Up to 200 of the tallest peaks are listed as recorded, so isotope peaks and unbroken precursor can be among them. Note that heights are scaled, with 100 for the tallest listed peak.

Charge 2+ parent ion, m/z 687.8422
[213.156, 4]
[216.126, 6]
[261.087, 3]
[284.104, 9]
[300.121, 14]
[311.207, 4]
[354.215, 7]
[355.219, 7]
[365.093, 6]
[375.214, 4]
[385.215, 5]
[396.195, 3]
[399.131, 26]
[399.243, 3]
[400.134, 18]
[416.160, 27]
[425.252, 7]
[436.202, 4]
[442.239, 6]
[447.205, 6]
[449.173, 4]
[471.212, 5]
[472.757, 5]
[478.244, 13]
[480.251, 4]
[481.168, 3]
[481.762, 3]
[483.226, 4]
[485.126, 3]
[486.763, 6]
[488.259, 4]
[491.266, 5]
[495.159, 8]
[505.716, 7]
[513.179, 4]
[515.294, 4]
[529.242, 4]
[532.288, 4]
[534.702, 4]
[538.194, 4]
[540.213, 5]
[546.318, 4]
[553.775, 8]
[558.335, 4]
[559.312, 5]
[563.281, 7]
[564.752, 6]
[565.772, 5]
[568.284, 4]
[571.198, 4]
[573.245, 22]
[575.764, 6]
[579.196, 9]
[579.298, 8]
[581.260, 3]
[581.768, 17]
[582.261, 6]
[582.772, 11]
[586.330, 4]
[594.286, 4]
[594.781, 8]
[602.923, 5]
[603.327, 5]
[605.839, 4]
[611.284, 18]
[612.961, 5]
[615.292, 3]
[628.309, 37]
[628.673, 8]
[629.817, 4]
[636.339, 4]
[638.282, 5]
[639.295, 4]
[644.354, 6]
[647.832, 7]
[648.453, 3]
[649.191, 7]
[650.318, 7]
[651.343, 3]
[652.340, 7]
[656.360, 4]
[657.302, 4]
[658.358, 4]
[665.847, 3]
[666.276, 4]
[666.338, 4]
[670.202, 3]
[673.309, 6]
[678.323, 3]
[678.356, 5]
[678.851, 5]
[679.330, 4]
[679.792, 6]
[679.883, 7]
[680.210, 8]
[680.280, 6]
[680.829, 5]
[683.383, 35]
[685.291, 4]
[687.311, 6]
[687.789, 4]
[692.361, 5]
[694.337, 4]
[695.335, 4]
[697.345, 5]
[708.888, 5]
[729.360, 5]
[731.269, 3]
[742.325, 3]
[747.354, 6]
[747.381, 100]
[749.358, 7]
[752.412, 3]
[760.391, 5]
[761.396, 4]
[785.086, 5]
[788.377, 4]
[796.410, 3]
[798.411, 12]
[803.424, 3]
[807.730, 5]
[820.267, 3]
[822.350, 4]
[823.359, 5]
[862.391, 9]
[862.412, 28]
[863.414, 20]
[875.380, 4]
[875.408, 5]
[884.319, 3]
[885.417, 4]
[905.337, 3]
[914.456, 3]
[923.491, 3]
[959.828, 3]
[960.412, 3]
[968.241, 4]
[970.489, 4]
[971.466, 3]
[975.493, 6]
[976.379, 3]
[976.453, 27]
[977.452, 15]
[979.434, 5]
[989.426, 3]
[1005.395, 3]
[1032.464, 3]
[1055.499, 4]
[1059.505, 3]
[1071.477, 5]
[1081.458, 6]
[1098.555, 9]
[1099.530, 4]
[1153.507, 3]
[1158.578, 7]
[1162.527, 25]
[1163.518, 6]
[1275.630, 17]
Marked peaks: b2+ at 213.156, b3+ at 399.243, internal WND at 416.160, y4+ at 478.244, y5-CH4SO+ at 515.294, internal LWND at 529.242, y10-NH3++ at 573.245, y5+ at 579.298, y10++ at 581.768, y6-CH4SO+ at 586.330, b5-NH3+ at 611.284, b5+ at 628.309, y6+ at 650.318, prec-NH3++ at 679.330, y7-CH4SO+ at 683.383, y7-H2O+ at 729.360, y7+ at 747.381, b7+ at 796.410, y8-CH4SO+ at 798.411, y8+ at 862.412, y8+ M+1 at 863.414, y9+ at 976.453, y9+ M+1 at 977.452, y10+ at 1162.527, y11+ at 1275.630
Top candidate: VLWNDPATGVM[Oxidation]R
How sure: very strong, 99%
Close rivals: none
Calculated mass: 1373.6762 Da
Mass error: -4.6 ppm
Backbone bonds with an ion: 8 of 11
From protein: Urocanate hydratase (hutU, B8H2R9)
Residues: 519-530
Organism: Caulobacter vibrioides
Order not shown by the fragments: G9-R12

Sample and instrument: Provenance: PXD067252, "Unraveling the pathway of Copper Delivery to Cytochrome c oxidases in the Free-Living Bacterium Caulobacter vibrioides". The sample originates from Caulobacter vibrioides NA1000. Conditions of this sample: strain: NA1000; material: whole cells. The digest was prepared with trypsin. The spectra were recorded on timsTOF Pro.